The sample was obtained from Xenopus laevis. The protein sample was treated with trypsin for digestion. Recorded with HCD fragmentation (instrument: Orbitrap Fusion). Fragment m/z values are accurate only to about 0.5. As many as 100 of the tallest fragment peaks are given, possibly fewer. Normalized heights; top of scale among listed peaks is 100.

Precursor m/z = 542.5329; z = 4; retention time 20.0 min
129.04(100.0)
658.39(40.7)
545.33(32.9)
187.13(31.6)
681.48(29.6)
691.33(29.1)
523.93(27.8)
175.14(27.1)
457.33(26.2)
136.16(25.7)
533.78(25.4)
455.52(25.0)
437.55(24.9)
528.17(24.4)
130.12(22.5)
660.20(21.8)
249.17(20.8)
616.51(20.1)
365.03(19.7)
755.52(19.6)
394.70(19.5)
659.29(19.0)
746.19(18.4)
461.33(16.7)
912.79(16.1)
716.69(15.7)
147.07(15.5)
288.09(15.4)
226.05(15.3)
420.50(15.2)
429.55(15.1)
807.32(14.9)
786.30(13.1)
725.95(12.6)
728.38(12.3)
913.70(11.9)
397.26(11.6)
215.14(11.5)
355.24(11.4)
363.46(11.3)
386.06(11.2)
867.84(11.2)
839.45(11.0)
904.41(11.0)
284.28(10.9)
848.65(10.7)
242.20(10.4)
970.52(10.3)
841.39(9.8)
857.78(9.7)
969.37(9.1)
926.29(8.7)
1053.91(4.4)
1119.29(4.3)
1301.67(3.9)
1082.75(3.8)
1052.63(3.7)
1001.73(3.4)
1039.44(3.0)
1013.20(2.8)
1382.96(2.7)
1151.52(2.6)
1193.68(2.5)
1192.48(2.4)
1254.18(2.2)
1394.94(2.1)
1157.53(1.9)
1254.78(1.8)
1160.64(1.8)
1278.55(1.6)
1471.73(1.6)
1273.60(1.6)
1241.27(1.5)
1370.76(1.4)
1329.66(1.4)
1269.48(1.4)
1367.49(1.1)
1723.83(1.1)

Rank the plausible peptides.
KTLEDEARTHEAQIQEIR, 99%

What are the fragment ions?
| m/z | ion |
|---|---|
| 658.39 | y5+ |
| 545.33 | y4+ |
| 691.33 | b12++ or y11++ |
| 175.14 | y1+ |
| 755.52 | b13++ |
| 659.29 | y5+ 13C |
| 461.33 | b12+++ or y11+++ |
| 912.79 | y15++ |
| 288.09 | y2+ |
| 429.55 | y7++ |
| 786.30 | y6+ |
| 839.45 | y7-H2O+ or y14-H2O++ |
| 848.65 | y14++ |
| 969.37 | y16++ or y8-NH3+ |